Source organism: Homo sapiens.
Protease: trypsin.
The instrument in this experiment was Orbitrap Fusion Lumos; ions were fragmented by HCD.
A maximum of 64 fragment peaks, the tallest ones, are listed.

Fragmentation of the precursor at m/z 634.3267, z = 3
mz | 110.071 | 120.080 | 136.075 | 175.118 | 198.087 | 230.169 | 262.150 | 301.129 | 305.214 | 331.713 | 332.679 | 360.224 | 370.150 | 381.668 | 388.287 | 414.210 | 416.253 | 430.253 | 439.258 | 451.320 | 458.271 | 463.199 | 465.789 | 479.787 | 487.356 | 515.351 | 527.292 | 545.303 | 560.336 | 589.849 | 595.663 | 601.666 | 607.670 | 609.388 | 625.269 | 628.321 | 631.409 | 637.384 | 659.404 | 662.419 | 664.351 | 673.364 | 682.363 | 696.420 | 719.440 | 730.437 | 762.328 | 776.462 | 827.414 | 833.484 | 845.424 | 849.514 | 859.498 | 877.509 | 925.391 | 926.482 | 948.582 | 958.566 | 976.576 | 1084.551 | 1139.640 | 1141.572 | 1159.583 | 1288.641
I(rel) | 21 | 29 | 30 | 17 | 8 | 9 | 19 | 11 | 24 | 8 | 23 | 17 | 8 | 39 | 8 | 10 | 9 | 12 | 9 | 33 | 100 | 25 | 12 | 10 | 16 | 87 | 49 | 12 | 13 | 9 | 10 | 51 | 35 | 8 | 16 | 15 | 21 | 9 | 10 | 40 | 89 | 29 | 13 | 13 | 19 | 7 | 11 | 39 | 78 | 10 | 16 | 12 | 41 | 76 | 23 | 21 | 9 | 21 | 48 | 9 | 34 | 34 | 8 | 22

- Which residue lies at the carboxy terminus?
  R, arginine.

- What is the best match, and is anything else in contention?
  (tmtpro)-PIFGGTVYHS(ph)PVSR - 99%

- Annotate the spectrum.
  175.118 y1 | 262.150 y2 | 458.271 y4 | 625.269 y5 | 762.328 y6 | 381.668 y6^2 | 925.391 y7 | 463.199 y7^2 | 515.351 b2 | 662.419 b3 | 719.440 b4 | 776.462 b5 | 877.509 b6 | 976.576 b7 | 1139.640 b8 | 527.292 y5-H3PO4 | 664.351 y6-H3PO4 | 332.679 y6-H3PO4^2 | 827.414 y7-H3PO4 | 414.210 y7-H3PO4^2 | 926.482 y8-H3PO4 | 1084.551 y10-H3PO4 | 1141.572 y11-H3PO4 | 1288.641 y12-H3PO4 | 859.498 b6-H2O | 958.566 b7-H2O | 673.364 b10-H3PO4^2 | 487.356 a2 | 849.514 a6 | 948.582 a7 | 601.666 precursor-H3PO4^3 | 628.321 precursor-H2O^3 | 301.129 int(YH) | 110.071 immonium H | 120.080 immonium F | 136.075 immonium Y | 305.214 whole tag

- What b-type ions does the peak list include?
  b2, b3, b4, b5, b6, b7 and b8.

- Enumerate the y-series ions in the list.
  y1, y2, y4, y5, y6 and y7.